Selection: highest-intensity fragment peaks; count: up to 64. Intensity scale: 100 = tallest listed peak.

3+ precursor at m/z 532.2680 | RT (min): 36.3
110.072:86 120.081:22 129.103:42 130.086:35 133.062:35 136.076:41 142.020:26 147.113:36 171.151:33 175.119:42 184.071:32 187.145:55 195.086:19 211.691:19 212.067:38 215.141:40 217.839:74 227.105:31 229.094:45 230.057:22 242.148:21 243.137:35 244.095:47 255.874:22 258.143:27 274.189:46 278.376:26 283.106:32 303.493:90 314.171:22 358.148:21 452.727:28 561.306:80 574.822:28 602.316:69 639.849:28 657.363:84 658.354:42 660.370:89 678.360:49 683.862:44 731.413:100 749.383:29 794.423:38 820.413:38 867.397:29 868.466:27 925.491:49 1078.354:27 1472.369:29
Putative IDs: {"NNAEQLGHAVGEISR": 0.99}
Molecular formula: C65H107N23O24
Error: -2.4 ppm
Bond coverage: 7 of 14
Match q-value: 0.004
Residues the ladder does not order: A3-L6, G11-S14
Identified fragments:
110.07,immonium H
175.12,y1
212.07,b2-NH3
229.09,b2
283.11,b3-NH3
561.31,y5
574.82,y11-H2O^2
660.37,y6
683.86,y13^2
731.41,y7
868.47,y8
925.49,y9

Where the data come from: Sample: Drosophila melanogaster. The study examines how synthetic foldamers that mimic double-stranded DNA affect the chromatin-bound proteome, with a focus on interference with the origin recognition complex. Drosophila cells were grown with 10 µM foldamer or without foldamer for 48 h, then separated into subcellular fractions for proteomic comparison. Experimental condition: material: cultured cells; medium: Schneider's Drosophila medium; time: 48 h. The sample was digested using trypsin. Instrument = Q Exactive HF; fragmentation = HCD.